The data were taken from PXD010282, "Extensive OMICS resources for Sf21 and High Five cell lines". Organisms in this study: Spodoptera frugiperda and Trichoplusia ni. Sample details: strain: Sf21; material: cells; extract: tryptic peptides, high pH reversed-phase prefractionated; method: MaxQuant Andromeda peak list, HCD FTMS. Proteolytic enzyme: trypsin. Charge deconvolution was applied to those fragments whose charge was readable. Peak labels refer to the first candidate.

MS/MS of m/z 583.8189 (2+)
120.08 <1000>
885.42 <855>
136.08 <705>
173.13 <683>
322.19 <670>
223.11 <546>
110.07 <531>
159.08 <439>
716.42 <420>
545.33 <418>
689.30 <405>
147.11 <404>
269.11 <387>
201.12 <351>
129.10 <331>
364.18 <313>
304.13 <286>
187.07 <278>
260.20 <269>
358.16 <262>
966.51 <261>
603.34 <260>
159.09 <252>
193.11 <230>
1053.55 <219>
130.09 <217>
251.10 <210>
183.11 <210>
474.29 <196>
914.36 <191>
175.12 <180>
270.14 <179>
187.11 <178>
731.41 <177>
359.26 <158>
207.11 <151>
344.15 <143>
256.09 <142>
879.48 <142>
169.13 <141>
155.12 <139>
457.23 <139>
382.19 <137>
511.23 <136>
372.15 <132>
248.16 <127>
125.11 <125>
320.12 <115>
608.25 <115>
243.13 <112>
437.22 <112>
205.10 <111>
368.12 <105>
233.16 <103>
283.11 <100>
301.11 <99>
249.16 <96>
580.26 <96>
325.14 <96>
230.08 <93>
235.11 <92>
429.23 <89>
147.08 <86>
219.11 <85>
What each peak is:
- 147.11: y1
- 260.20: y2
- 359.26: y3
- 474.29: y4
- 603.34: y5
- 716.42: y6
- 879.48: y7
- 966.51: y8
- 1053.55: y9
- 201.12: b2
- 129.10: y1-H2O
- 130.09: y1-NH3
- 183.11: b2-H2O
- 270.14: b3-H2O
- 173.13: a2
- 344.15: internal EDV
- 358.16: internal LED
- 457.23: internal LEDV
- 136.08: immonium Y
Top candidate: LSSYLEDVIK
Match confidence: 99%
PTMs: none | Elemental formula: C53H87N11O18 | Theoretical neutral mass: 1165.6231 Da | Precursor mass error: +0.2 ppm | Share of listed intensity explained: 35% | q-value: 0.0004